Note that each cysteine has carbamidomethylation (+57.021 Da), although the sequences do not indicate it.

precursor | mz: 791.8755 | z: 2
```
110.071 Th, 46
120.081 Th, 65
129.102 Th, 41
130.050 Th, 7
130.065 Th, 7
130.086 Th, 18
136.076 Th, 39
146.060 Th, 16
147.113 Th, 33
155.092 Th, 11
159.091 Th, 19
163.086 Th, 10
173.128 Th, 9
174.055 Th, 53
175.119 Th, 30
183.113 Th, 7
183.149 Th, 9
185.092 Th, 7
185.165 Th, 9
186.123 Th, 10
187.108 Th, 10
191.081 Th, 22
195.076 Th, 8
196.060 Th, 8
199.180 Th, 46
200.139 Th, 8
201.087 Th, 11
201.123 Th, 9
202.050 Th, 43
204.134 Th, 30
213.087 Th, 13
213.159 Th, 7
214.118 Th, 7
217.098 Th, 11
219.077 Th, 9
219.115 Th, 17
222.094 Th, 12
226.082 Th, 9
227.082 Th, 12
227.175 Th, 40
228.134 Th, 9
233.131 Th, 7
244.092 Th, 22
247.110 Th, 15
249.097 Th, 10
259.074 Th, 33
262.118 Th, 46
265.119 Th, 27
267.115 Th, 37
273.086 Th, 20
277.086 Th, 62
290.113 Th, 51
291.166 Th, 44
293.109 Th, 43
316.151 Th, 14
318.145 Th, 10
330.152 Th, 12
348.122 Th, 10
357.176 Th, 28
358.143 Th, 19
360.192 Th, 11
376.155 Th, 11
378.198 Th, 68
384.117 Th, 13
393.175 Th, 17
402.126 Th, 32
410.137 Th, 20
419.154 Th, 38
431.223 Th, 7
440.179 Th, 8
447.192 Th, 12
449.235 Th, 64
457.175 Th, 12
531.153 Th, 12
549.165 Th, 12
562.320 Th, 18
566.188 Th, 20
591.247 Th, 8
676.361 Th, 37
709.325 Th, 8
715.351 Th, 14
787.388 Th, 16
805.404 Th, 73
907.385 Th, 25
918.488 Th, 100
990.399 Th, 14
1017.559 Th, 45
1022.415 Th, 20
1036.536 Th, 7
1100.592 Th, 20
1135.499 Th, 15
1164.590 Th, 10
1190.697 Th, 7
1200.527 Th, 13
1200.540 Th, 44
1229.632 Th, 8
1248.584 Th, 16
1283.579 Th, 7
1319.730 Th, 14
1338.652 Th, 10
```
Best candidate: W[Dioxidation]AEM[Oxidation]VIENIASSGK
Confidence: good, 90%
Could also be: none found
Mods: dioxidation on W1 and oxidation on M4
Calculated monoisotopic mass: 1581.7345 Da
Precursor error: +1.2 ppm
Bond coverage: 12 of 13
Observed mass: 1581.736 Da
Peak annotations:
m/z 147.113: y1
m/z 204.134: y2
m/z 291.166: y3
m/z 378.198: y4
m/z 449.235: y5
m/z 562.320: y6
m/z 676.361: y7
m/z 805.404: y8
m/z 918.488: y9
m/z 1017.559: y10
m/z 1164.590: y11
m/z 290.113: b2
m/z 419.154: b3
m/z 566.188: b4
m/z 907.385: b7
m/z 129.102: y1-18
m/z 130.086: y1-17
m/z 186.123: y2-18
m/z 187.108: y2-17
m/z 360.192: y4-18
m/z 431.223: y5-18
m/z 787.388: y8-18
m/z 1100.592: y11-64
m/z 1229.632: y12-64
m/z 191.081: a1
m/z 262.118: a2
m/z 348.122: int(AEM[Oxidation])
m/z 357.176: int(IEN)
m/z 358.143: int(EM[Oxidation]V-18)
m/z 376.155: int(EM[Oxidation]V)
m/z 447.192: int(AEM[Oxidation]V)
m/z 159.091: immonium W

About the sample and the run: The study covers Spodoptera frugiperda and Trichoplusia ni. The sample: strain: Sf21; material: cells; extract: tryptic peptides, high pH reversed-phase prefractionated; method: MaxQuant Andromeda peak list, HCD FTMS. Proteolysis: trypsin. Fragments with a clear isotope pattern were recalculated as singly charged ions.